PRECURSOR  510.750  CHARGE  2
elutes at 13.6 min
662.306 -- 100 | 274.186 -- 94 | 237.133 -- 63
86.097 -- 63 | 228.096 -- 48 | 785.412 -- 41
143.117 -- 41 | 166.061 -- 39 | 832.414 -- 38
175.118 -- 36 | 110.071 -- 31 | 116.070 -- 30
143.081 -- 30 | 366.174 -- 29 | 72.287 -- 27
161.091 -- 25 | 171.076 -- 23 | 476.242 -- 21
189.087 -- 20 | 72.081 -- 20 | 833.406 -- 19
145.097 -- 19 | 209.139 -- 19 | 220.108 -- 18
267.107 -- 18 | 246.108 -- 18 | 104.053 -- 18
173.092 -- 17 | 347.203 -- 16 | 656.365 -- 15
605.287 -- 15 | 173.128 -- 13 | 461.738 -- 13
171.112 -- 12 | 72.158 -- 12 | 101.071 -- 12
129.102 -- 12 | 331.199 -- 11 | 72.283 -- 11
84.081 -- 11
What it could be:
#1 STGIGEETAR (prob. 99%)
Modified residues: none
Elemental formula: C40H69N13O18
Monoisotopic mass: 1019.4884 Da
Bond coverage: 7 of 9
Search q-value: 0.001
Organism: Nitrospira moscoviensis
Precursor neutral mass: 1019.485 Da
Residues whose order the peaks leave open: S1-T2, T8-A9
Identified fragments: 86.097 = Imm-L/I, 161.091 = a2, 171.076 = b2-H2O, 175.118 = y1, 189.087 = b2, 228.096 = b3-H2O, 246.108 = b3, 347.203 = y3, 476.242 = y4, 605.287 = y5, 662.306 = y6, 832.414 = y8

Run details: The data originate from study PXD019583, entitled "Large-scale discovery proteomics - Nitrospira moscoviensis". Sample origin: Nitrospira moscoviensis. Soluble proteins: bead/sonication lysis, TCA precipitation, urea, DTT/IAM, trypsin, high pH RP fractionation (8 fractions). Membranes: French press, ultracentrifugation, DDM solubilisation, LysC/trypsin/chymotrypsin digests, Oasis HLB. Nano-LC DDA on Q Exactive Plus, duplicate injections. Proteins were cut into peptides with trypsin.